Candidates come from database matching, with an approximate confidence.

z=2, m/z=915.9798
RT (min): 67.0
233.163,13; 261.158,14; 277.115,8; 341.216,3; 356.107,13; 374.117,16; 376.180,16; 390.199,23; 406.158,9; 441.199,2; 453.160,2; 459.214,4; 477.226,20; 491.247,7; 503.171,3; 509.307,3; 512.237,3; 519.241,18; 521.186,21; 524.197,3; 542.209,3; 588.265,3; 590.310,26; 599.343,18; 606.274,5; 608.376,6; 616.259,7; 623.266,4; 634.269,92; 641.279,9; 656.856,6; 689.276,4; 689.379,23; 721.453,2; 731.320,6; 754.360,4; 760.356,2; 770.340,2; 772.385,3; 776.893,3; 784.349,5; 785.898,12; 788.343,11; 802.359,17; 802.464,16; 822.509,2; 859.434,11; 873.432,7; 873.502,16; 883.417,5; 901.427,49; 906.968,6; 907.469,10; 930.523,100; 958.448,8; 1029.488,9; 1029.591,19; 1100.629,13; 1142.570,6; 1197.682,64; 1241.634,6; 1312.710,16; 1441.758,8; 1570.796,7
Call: FLEPWLGDGLLLSAGDK [65%]
Observed mass: 1829.945 Da
Ion assignments: 233.163: a2+, 261.158: b2+, 390.199: b3+, 459.214: y5-H2O+, 477.226: y5+, 590.310: y6+, 776.893: y15-H2O++, 785.898: y15++, 873.502: y9+, 906.968: prec-H2O++, 907.469: prec-NH3++, 958.448: b8+, 1241.634: b11+, 1441.758: b13+, 1570.796: y15+

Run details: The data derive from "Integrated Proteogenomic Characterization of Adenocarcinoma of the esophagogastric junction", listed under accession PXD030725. The sample under study is from Homo sapiens. Recorded for this sample: material: esophagogastric junction tissue. Proteins were digested with trypsin. Recorded on autoflex.